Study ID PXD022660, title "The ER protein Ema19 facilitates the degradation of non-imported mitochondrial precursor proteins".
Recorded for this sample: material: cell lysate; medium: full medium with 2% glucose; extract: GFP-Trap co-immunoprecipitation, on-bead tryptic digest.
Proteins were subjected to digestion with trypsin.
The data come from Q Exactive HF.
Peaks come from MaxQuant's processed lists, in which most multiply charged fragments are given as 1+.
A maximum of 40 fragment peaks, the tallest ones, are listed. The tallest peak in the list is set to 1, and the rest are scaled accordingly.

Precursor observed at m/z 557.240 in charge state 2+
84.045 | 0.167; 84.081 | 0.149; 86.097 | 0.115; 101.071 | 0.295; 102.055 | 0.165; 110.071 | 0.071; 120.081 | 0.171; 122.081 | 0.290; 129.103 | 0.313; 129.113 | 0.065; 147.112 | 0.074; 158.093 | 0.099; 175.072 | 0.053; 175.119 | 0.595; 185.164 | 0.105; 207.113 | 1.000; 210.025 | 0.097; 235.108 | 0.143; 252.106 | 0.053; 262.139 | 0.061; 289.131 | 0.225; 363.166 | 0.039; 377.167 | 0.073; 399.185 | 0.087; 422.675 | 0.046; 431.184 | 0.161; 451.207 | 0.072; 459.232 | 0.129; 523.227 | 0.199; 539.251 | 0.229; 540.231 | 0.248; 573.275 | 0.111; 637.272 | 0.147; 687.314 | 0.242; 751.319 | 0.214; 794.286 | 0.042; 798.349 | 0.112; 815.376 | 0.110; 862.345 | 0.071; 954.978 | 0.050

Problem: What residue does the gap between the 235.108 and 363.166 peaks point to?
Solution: The interval measures 128.058 and matches glutamine (Q), residue mass 128.059.

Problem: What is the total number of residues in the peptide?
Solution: The peptide has 10 residues.

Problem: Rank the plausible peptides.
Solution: SFQNNGGSM(ox)R - 99%

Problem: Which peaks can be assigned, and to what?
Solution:
  207.11 a2
  175.12 y1
  101.07 immonium Q
  687.31 y7-CH4SO
  751.32 y7
  523.23 y5
  120.08 immonium F
  84.05 immonium Q-NH3
  431.18 y8-H2O 2+
  637.27 y6
  235.11 b2
  459.23 y5-CH4SO
  573.28 y6-CH4SO
  815.38 y8-CH4SO
  158.09 y1-NH3
  862.35 y8-NH3
  129.11 immonium R
  363.17 b3

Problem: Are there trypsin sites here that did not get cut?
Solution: Count: 0.

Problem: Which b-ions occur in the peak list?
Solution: b2 and b3.

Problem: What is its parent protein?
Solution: Protein PAM1 (PAM1, P37304, Saccharomyces cerevisiae), residues 679 to 688.

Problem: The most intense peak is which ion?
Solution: The ion a2 gives the peak at m/z 207.113; it corresponds to the first 2 residues (SF), charge 1+, minus CO.